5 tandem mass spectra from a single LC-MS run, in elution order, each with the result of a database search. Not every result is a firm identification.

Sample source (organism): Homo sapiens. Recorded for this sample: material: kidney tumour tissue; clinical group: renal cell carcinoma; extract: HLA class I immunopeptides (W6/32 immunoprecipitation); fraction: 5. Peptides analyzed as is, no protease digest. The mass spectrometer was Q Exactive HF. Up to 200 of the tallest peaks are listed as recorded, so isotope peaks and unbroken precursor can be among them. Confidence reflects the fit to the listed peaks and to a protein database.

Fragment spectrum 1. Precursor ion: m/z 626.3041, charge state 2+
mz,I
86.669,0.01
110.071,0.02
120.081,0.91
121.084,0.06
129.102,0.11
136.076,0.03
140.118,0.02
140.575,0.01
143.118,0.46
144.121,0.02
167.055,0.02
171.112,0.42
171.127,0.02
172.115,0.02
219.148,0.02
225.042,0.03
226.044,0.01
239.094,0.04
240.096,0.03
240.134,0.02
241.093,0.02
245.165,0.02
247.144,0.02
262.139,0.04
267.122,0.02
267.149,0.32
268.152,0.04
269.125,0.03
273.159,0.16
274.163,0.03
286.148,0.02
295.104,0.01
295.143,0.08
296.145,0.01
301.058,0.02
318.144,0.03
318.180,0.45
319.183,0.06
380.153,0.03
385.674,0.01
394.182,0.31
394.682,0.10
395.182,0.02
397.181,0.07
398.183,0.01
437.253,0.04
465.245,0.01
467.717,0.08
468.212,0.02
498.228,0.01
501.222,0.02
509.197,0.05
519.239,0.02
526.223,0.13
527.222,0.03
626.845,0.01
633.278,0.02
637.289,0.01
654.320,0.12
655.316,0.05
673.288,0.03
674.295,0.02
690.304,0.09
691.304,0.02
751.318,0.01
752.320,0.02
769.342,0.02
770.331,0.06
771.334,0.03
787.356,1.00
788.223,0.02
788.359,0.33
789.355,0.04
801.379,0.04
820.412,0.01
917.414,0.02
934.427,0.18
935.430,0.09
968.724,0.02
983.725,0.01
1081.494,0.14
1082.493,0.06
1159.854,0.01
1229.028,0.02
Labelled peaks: 120.081 (F immonium), 121.084 (F immonium 13C), 143.118 (a2), 144.121 (a2 13C), 171.112 (b2), 172.115 (b2 13C), 219.148 (int(VF-CO)), 247.144 (int(VF)), 262.139 (y2), 267.149 (int(FF-CO)), 268.152 (int(FF-CO) 13C), 269.125 (int(PGN)), 295.143 (int(FF)), 296.145 (int(FF) 13C), 318.180 (b3), 319.183 (b3 13C), 394.182 (y7++), 394.682 (y7++ 13C), 395.182 (y7++ 13C2), 397.181 (int(PGNQ)), 398.183 (int(PGNQ) 13C), 437.253 (a4), 465.245 (b4), 467.717 (y8++), 519.239 (y4), 526.223 (int(PGNQE)), 527.222 (int(PGNQE) 13C), 633.278 (y5), 654.320 (int(PGNQEK)), 690.304 (y6), 691.304 (y6 13C), 769.342 (y7-H2O), 770.331 (y7-NH3), 771.334 (y7-NH3 13C), 787.356 (y7), 788.359 (y7 13C), 934.427 (y8), 935.430 (y8 13C), 1081.494 (y9), 1082.493 (y9 13C)
Best candidate: AVFFPGNQEKD
Confidence: confident
Elemental formula: C57H82N14O18 | Calculated monoisotopic mass: 1250.5932 Da | From protein: Transmembrane glycoprotein NMB (GPNMB, Q14956) | Residues: 550-560

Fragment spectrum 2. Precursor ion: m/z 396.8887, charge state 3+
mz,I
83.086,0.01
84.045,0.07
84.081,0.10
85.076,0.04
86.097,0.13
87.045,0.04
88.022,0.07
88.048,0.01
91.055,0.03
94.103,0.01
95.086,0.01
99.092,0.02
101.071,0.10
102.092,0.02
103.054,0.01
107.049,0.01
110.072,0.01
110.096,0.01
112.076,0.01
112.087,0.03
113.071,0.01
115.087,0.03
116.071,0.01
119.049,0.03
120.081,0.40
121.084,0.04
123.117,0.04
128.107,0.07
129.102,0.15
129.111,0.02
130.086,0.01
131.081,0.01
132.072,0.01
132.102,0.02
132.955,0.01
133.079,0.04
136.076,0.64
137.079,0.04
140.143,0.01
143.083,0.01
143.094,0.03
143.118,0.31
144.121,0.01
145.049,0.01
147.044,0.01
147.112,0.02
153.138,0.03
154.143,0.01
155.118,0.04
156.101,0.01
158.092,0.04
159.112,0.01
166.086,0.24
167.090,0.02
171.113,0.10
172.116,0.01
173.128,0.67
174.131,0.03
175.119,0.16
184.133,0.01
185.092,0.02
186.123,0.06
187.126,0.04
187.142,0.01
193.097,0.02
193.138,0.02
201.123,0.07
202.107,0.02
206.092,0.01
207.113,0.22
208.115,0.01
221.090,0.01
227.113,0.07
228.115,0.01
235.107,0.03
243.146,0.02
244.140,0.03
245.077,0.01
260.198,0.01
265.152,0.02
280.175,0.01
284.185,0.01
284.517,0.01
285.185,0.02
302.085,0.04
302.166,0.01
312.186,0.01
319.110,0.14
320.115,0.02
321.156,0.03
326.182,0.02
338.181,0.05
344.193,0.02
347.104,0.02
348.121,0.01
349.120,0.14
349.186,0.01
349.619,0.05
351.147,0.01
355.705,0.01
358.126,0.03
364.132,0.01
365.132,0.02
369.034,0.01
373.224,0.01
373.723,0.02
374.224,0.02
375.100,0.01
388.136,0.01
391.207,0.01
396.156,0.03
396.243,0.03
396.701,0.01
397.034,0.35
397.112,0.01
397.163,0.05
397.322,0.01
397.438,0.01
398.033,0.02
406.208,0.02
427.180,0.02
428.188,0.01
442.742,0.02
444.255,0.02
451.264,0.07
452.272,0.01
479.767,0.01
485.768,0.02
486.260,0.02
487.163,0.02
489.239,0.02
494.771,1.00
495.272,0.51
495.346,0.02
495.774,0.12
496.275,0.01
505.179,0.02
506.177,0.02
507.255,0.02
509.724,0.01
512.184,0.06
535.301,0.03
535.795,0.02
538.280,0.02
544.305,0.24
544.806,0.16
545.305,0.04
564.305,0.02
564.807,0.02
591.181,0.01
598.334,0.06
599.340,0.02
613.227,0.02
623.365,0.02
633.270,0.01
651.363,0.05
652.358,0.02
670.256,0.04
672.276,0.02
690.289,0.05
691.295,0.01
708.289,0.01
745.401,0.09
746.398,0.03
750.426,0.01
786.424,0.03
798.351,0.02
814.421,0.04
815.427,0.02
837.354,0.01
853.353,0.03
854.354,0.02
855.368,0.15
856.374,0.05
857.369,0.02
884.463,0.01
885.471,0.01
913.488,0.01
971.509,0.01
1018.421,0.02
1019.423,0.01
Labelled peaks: 86.097 (L/I immonium), 112.087 (R-NH3 immonium), 120.081 (F immonium), 121.084 (F immonium 13C), 136.076 (Y immonium), 137.079 (Y immonium 13C), 158.092 (y1-NH3), 173.128 (a2), 174.131 (a2 13C), 175.119 (y1), 201.123 (b2), 244.140 (int(SR)), 321.156 (y2-NH3), 338.181 (y2), 391.207 (int(SRF)), 442.742 (y6-NH3++), 444.255 (b4), 451.264 (y3), 452.272 (y3 13C), 485.768 (y7-H2O++), 486.260 (y7-NH3++), 494.771 (y7++), 495.272 (y7++ 13C), 495.774 (y7++ 13C2), 496.275 (y7++ 13C3), 535.301 (y8-H2O++), 535.795 (y8-NH3++), 538.280 (int(SRFF)), 544.305 (y8++), 544.806 (y8++ 13C), 545.305 (y8++ 13C2), 598.334 (y4), 599.340 (y4 13C), 745.401 (y5), 746.398 (y5 13C), 971.509 (y7-NH3)
Best candidate: TVSRFFLYR
Confidence: confident
Elemental formula: C57H85N15O13 | Calculated monoisotopic mass: 1187.6451 Da | From protein: U3 small nucleolar RNA-associated protein 4 homolog (UTP4, Q969X6) | Residues: 409-417

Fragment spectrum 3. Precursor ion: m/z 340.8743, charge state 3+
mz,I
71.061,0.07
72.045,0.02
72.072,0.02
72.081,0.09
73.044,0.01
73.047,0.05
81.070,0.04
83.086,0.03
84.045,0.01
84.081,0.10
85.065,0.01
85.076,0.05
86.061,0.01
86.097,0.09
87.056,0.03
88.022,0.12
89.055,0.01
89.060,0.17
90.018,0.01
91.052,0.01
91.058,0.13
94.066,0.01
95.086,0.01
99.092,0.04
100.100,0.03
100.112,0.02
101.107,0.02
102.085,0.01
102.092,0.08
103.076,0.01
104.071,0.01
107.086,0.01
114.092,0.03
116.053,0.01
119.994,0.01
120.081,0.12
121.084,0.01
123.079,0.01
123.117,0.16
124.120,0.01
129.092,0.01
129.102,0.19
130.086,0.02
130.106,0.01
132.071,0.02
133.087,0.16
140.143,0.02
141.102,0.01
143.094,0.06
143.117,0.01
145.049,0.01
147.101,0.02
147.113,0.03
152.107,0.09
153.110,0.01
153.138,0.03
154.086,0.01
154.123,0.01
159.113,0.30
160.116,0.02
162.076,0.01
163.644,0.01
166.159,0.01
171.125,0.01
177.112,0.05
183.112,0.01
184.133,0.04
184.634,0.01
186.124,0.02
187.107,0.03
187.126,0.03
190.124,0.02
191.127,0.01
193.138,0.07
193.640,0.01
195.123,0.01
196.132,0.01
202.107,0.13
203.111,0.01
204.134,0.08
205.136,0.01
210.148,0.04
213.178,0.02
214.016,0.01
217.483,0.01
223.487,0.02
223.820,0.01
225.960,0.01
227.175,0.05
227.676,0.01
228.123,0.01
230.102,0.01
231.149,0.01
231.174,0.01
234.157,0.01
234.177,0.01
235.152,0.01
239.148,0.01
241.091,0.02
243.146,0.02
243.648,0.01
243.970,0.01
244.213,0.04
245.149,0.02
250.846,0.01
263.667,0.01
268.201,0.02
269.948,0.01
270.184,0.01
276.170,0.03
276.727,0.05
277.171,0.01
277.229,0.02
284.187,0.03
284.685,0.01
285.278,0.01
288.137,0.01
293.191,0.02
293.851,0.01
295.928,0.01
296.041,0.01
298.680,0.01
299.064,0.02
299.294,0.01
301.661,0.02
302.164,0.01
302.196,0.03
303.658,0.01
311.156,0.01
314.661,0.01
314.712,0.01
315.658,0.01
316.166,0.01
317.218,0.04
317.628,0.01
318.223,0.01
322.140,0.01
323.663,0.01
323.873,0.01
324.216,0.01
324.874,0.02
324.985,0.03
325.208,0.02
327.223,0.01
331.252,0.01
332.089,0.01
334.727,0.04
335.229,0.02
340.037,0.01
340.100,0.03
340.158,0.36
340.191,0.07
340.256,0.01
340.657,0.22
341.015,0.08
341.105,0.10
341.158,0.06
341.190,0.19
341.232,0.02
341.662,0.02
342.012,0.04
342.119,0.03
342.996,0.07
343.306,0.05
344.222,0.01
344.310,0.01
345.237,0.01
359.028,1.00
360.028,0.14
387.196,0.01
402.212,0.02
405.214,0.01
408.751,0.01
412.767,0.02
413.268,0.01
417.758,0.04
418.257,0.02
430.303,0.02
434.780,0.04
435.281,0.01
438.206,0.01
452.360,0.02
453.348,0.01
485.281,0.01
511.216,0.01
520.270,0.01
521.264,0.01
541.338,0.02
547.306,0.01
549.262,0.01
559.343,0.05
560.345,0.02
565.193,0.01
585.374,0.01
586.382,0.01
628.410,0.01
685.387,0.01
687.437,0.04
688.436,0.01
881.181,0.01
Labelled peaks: 72.081 (V immonium), 84.045 (E-H2O immonium), 84.081 (K-NH3 immonium), 86.097 (L/I immonium), 101.107 (K immonium), 120.081 (F immonium), 121.084 (F immonium 13C), 129.102 (y1-H2O), 130.086 (y1-NH3), 130.106 (y1-H2O 13C), 147.113 (y1), 159.113 (y3++), 186.124 (y2-H2O), 187.107 (b2), 204.134 (y2), 205.136 (y2 13C), 316.166 (b3-H2O), 317.218 (y3), 318.223 (y3 13C), 344.222 (y6++), 408.751 (y7-H2O++), 417.758 (y7++), 418.257 (y7++ 13C), 430.303 (y4), 541.338 (y5-H2O), 559.343 (y5), 560.345 (y5 13C), 687.437 (y6), 688.436 (y6 13C)
Best candidate: SVFKELLGK
Confidence: confident
Elemental formula: C48H81N11O13 | Calculated monoisotopic mass: 1019.6015 Da | From protein: Rho GTPase-activating protein 4 (ARHGAP4, P98171) | Residues: 877-885

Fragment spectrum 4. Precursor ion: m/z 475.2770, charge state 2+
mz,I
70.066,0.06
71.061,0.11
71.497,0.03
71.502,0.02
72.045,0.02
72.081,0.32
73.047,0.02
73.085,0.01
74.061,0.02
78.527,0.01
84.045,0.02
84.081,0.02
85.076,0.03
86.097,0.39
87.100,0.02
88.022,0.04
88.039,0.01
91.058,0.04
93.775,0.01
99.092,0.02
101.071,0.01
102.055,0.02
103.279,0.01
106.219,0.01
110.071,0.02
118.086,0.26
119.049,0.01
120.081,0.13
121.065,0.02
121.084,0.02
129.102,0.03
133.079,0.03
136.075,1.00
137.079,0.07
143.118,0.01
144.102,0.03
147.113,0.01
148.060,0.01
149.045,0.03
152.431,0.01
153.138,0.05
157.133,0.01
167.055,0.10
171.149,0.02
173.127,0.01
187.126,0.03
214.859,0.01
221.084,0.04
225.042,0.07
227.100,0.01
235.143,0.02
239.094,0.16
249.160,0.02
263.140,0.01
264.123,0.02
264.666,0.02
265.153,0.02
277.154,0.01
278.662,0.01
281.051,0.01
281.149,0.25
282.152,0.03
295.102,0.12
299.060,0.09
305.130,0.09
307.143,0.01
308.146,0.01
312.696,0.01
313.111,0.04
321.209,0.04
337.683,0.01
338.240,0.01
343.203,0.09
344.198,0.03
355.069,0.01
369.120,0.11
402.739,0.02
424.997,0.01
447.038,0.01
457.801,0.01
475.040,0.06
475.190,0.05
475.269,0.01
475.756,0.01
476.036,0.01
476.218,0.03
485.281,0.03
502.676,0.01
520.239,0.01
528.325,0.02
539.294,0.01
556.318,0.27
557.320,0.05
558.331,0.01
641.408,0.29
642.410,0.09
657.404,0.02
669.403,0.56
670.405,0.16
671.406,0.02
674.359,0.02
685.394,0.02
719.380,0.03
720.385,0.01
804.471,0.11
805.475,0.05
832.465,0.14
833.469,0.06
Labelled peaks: 72.081 (V immonium), 73.085 (V immonium 13C), 74.061 (a1), 86.097 (L/I immonium), 87.100 (L/I immonium 13C), 118.086 (y1), 136.075 (Y immonium), 137.079 (Y immonium 13C), 173.127 (a2), 249.160 (int(LY-CO)), 263.140 (y2-H2O), 277.154 (int(LY)), 278.662 (b6++), 281.149 (y2), 282.152 (y2 13C), 485.281 (b5), 528.325 (a6), 539.294 (b6-NH3), 556.318 (b6), 557.320 (b6 13C), 641.408 (a7), 642.410 (a7 13C), 669.403 (b7), 670.405 (b7 13C), 671.406 (b7 13C2), 804.471 (a8), 805.475 (a8 13C), 832.465 (b8), 833.469 (b8 13C)
Best candidate: TVGARALYV
Confidence: likely

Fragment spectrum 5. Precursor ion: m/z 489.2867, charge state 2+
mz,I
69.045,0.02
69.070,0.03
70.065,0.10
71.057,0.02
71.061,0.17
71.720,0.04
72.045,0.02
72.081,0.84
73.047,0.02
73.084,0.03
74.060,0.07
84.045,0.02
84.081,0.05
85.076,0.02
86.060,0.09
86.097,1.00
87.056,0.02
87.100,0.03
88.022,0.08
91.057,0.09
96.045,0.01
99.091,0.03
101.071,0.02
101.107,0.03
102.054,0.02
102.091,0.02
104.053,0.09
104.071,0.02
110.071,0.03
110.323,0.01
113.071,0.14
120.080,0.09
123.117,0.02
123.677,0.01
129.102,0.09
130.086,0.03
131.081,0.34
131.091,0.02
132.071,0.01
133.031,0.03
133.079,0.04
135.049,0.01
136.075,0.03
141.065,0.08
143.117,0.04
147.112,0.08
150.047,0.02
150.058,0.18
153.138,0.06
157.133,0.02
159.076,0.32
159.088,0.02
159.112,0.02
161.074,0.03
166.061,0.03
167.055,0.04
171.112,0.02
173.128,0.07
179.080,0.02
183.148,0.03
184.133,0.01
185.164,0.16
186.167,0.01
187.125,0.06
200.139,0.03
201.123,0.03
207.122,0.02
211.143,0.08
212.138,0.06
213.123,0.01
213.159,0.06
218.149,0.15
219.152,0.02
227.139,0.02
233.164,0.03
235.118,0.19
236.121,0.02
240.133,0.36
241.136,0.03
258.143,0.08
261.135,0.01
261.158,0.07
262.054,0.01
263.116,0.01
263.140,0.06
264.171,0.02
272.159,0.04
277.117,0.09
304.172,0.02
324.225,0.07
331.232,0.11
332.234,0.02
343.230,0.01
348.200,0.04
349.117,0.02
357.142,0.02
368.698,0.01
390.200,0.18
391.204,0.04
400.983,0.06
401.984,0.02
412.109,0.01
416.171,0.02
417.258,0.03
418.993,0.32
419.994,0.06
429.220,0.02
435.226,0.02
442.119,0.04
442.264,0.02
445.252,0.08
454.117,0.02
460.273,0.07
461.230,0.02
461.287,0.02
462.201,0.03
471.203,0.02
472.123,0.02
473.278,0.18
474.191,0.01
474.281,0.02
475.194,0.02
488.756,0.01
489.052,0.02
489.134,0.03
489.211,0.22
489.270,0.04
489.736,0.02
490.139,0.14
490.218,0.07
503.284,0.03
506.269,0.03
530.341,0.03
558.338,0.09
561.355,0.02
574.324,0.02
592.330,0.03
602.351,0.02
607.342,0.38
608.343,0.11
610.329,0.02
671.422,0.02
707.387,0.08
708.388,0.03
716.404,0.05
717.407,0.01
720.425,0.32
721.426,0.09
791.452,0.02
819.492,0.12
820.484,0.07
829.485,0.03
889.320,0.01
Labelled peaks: 72.081 (V immonium), 73.084 (V immonium 13C), 74.060 (T immonium), 84.045 (E-H2O immonium), 84.081 (K-NH3 immonium), 86.097 (L/I immonium), 87.100 (L/I immonium 13C), 101.107 (K immonium), 102.054 (E immonium), 120.080 (F immonium), 129.102 (y1-H2O), 130.086 (y1-NH3), 131.081 (a2), 141.065 (b2-H2O), 147.112 (y1), 159.076 (b2), 185.164 (int(VL-CO)), 186.167 (int(VL-CO) 13C), 200.139 (y2-H2O), 201.123 (y2-NH3), 213.159 (int(VL)), 218.149 (y2), 219.152 (y2 13C), 233.164 (int(LF-CO)), 240.133 (b3-H2O), 241.136 (b3-H2O 13C), 258.143 (b3), 261.158 (int(LF)), 277.117 (int(FE)), 304.172 (y5++), 331.232 (y3), 332.234 (y3 13C), 390.200 (int(LFE)), 391.204 (int(LFE) 13C), 442.264 (y4-H2O), 460.273 (y4), 489.270 (int(VLFE)), 503.284 (int(LFEI)), 607.342 (y5), 608.343 (y5 13C), 720.425 (y6), 721.426 (y6 13C), 819.492 (y7)
Best candidate: GTVLFEIAK
Confidence: confident
Elemental formula: C46H76N10O13 | Calculated monoisotopic mass: 976.5593 Da | From protein: Protein unc-119 homolog B (UNC119B, A6NIH7) | Residues: 107-115